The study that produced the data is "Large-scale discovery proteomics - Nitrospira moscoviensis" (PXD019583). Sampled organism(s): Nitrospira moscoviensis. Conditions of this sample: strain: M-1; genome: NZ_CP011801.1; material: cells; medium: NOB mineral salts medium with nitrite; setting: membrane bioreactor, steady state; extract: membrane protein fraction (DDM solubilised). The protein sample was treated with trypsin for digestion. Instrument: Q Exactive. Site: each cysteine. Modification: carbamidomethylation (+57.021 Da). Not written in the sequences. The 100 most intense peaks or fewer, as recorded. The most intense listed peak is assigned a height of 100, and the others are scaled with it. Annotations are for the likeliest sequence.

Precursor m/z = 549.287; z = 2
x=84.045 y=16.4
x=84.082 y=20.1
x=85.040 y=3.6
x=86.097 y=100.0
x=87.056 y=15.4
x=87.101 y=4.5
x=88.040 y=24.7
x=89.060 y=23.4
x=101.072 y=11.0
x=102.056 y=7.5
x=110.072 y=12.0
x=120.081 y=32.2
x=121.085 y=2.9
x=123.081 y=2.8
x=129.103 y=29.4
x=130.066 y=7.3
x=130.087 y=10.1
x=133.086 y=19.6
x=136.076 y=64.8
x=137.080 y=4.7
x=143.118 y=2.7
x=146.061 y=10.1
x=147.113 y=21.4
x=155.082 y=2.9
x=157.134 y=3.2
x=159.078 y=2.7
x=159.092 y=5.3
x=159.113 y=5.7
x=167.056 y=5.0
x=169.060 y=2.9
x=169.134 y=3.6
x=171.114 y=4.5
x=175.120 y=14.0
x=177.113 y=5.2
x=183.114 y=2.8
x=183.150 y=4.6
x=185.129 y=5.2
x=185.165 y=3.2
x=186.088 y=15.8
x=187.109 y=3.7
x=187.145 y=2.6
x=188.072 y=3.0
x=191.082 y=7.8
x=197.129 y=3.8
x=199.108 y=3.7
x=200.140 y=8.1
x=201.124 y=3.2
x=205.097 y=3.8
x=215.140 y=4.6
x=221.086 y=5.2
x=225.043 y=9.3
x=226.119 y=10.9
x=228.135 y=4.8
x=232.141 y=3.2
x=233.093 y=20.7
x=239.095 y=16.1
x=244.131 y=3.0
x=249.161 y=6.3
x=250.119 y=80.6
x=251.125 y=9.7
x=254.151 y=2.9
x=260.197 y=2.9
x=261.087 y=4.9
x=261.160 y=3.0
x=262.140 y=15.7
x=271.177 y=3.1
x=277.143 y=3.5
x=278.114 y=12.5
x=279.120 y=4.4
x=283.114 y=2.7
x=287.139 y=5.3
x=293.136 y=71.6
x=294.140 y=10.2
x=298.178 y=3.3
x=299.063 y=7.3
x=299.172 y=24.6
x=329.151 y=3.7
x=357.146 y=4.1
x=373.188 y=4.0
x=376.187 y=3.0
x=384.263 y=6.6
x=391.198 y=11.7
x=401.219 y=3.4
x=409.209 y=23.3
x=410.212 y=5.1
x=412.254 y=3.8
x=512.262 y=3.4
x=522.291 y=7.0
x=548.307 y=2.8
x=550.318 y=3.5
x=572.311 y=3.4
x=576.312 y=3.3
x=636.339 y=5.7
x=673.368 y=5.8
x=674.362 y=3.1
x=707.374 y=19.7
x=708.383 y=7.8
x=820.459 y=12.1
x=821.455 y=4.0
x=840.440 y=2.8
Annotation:
* 86.10 = imm(L/I)
* 250.12 = a2
* 136.08 = imm(Y)
* 120.08 = imm(F)
* 129.10 = y1-18
* 88.04 = imm(D)
* 299.17 = internal LAN
* 409.21 = y3
* 147.11 = y1
* 84.08 = imm(K-17)
* 707.37 = y6
* 186.09 = internal AN
* 262.14 = y2
* 87.06 = a1
* 278.11 = b2
* 820.46 = y7
* 391.20 = b3
* 130.09 = y1-17
* 251.13 = a2 iso1
* 200.14 = internal NI-28
* 708.38 = y6 iso1
* 522.29 = y4
* 636.34 = y5
* 185.13 = internal LA
* 410.21 = y3 iso1
* 261.09 = b2-17
* 228.14 = internal NI
* 137.08 = imm(Y) iso1
* 87.10 = imm(L/I) iso1
* 279.12 = b2 iso1
* 373.19 = b3-18
* 821.46 = y7 iso1
* 412.25 = internal LANI
* 157.13 = internal LA-28
* 261.16 = internal IF
* 376.19 = internal IFD
* 244.13 = y2-18
* 121.09 = imm(F) iso1
Peptide call: NYLANIFDK (high, 99%)
Chemical formula: C51H76N12O15 | Calculated monoisotopic mass: 1096.5553 Da | Explained intensity: 59% | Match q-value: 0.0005 | Species: Nitrospira moscoviensis | Order not shown by the fragments: N1-Y2